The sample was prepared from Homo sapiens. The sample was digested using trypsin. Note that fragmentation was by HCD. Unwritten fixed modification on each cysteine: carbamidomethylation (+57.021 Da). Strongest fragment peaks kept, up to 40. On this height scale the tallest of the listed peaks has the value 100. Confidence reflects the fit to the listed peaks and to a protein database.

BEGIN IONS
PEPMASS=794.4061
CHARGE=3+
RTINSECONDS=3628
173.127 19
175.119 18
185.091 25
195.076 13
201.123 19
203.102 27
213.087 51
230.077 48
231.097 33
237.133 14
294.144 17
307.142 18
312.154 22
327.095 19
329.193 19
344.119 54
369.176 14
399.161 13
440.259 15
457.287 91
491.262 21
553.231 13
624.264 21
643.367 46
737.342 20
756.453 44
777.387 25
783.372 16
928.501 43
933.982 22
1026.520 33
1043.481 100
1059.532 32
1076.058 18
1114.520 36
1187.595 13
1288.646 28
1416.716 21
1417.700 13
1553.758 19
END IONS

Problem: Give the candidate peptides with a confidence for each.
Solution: ETVGQSLLHQTQMGDIWPGRK
Chance of being right: 99%

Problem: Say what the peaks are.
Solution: 173.127: int. TV-CO | 201.123: int. TV | 203.102: a(2) | 213.087: b(2)-H2O | 231.097: b(2) | 312.154: b(3)-H2O | 369.176: b(4)-H2O | 440.259: y(4)-NH3 | 457.287: y(4) | 643.367: y(5) | 756.453: y(6) | 777.387: y(13)++ | 928.501: y(8) | 933.982: y(16)++ | 1026.520: y(18)++ | 1059.532: y(9) | 1076.058: y(19)++ | 1187.595: y(10) | 1288.646: y(11) | 1416.716: y(12) | 1553.758: y(13)

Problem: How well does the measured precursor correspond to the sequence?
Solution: Using the theoretical m/z of 794.4059, one obtains an error of +0.3 ppm.

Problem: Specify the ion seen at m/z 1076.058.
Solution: The peak at m/z 1076.058 is assigned to y(19)++, which represents the last 19 residues (VGQSLLHQTQMGDIWPGRK), charge 2+.